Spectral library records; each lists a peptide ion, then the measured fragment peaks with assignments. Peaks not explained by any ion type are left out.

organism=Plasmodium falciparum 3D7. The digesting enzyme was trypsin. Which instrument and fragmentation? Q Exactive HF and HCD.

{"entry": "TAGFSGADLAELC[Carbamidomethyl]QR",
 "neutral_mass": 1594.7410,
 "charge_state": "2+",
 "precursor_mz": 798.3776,
 "mz": [120.081, 145.097, 173.092, 175.119, 230.113, 576.292, 776.364, 1004.479, 1132.531, 1219.571],
 "I": [100, 49, 46, 58, 51, 42, 67, 42, 62, 74],
 "ann": ["immonium F", "a2", "b2", "y1", "b3", "y4", "y6", "y8", "y10", "y11"]}
Estimated confidence: 0.99

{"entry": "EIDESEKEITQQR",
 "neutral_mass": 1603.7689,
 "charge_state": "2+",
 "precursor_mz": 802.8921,
 "mz": [175.119, 215.139, 245.076, 340.152, 431.233, 532.281, 645.366, 774.406, 793.884, 902.506, 1118.575, 1362.641],
 "I": [50, 90, 56, 47, 32, 89, 63, 81, 44, 100, 66, 53],
 "ann": ["y1", "a2", "internal-DE", "b3-H2O", "y3", "y4", "y5", "y6", "prec-H2O^2", "y7", "y9", "y11"]}
Estimated confidence: 0.99

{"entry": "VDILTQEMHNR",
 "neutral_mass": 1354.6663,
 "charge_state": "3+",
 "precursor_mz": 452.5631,
 "mz": [110.071, 175.119, 187.107, 215.102, 289.162, 426.219, 557.261, 686.302, 814.361, 915.409, 1028.493],
 "I": [74, 100, 56, 49, 28, 46, 65, 95, 63, 91, 28],
 "ann": ["immonium H", "y1", "a2", "b2", "y2", "y3", "y4", "y5", "y6", "y7", "y8"]}
Estimated confidence: 0.99

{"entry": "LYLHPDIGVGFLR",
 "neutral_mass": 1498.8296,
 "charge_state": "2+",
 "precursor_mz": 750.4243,
 "mz": [110.072, 120.081, 136.076, 175.119, 213.087, 223.156, 249.159, 251.151, 277.154, 414.216, 492.289, 499.303, 527.295, 555.805, 648.380, 761.464, 876.484, 973.545, 1110.604],
 "I": [83, 15, 20, 20, 6, 16, 21, 14, 26, 5, 5, 14, 8, 7, 6, 48, 10, 100, 11],
 "ann": ["immonium H", "immonium F", "immonium Y", "y1", "internal-PD", "internal-LH-CO", "a2", "internal-LH", "b2", "internal-YLH", "y4", "a4", "b4", "y10^2", "y6", "y7", "y8", "y9", "y10"]}
Estimated confidence: 0.99

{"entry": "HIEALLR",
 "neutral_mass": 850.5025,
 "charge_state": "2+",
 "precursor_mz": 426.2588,
 "mz": [84.045, 86.097, 102.056, 110.072, 112.087, 158.092, 175.119, 201.087, 223.156, 251.151, 271.175, 288.202, 314.172, 362.181, 472.323, 601.368, 714.457],
 "I": [7, 56, 5, 100, 4, 6, 24, 4, 45, 15, 5, 3, 7, 3, 7, 32, 17],
 "ann": ["immonium E-H2O", "immonium L/I", "immonium E", "immonium H", "immonium R-NH3", "y1-NH3", "y1", "internal-EA", "a2", "b2", "y2-NH3", "y2", "internal-IEA", "b3-H2O", "y4", "y5", "y6"]}
Estimated confidence: 0.99

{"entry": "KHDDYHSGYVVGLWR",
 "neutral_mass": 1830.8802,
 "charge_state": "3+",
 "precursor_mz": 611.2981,
 "mz": [136.076, 159.091, 175.119, 253.092, 301.129, 344.172, 368.120, 398.670, 470.700, 503.188, 531.182, 531.303, 552.230, 630.371, 729.439, 892.506, 949.525, 1036.558],
 "I": [67, 28, 49, 21, 20, 28, 31, 16, 11, 20, 30, 77, 12, 95, 57, 24, 64, 100],
 "ann": ["immonium Y", "immonium W", "y1", "internal-HD", "internal-YH", "y2-NH3", "internal-HDD", "b6^2", "b8^2", "internal-DYHS", "internal-HDDY", "y4", "b9^2", "y5", "y6", "y7", "y8", "y9"]}
Estimated confidence: 0.99